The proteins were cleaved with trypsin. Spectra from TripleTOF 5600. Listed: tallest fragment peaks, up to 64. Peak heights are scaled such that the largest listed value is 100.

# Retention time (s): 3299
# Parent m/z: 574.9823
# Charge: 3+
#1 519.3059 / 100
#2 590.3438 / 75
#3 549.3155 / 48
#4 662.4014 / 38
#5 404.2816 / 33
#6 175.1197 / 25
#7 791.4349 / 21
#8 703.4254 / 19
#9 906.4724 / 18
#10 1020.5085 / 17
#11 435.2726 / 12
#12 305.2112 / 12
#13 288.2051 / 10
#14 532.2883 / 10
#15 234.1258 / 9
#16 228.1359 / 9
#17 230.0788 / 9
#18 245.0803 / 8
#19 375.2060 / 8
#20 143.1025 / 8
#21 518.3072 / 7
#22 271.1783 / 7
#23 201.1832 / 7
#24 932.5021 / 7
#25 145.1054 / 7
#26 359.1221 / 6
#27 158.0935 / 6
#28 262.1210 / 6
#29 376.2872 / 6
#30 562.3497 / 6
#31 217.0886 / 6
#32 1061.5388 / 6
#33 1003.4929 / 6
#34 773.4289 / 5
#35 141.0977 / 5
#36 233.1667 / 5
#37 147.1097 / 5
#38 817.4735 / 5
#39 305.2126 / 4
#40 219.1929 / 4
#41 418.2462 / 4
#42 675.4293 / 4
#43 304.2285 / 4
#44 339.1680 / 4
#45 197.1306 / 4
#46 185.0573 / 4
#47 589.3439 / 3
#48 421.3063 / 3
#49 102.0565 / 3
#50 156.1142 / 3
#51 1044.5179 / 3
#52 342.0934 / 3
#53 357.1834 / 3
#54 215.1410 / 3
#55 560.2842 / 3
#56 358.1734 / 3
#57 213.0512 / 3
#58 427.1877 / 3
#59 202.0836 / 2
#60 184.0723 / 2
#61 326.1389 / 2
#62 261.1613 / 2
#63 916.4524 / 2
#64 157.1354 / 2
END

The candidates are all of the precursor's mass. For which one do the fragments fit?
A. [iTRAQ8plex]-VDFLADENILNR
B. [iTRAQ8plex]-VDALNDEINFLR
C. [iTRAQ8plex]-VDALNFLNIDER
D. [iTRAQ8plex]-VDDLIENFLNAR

Answer B: [iTRAQ8plex]-VDALNDEINFLR. Matched b and y ion counts: 3 for A, 15 for B, 8 for C and 3 for D.

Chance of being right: 0.99
Peak identities: 519.3059 b2, 590.3438 b3, 549.3155 y4, 662.4014 y5, 404.2816 b1, 175.1197 y1, 791.4349 y6, 703.4254 b4, 906.4724 y7, 1020.5085 y8, 435.2726 y3, 288.2051 y2, 532.2883 y4-NH3, 234.1258 internal NF-CO, 228.1359 internal LN, 230.0788 internal ND, 375.2060 internal INF, 271.1783 y2-NH3, 932.5021 b6, 359.1221 internal NDE, 158.0935 y1-NH3, 262.1210 internal NF, 376.2872 a1, 562.3497 a3, 1061.5388 b7, 1003.4929 y8-NH3, 773.4289 y6-H2O, 233.1667 internal FL-CO, 817.4735 b5, 305.2126 tag ion, 418.2462 y3-NH3, 102.0565 immonium E, 1044.5179 b7-NH3, 202.0836 internal ND-CO, 261.1613 internal FL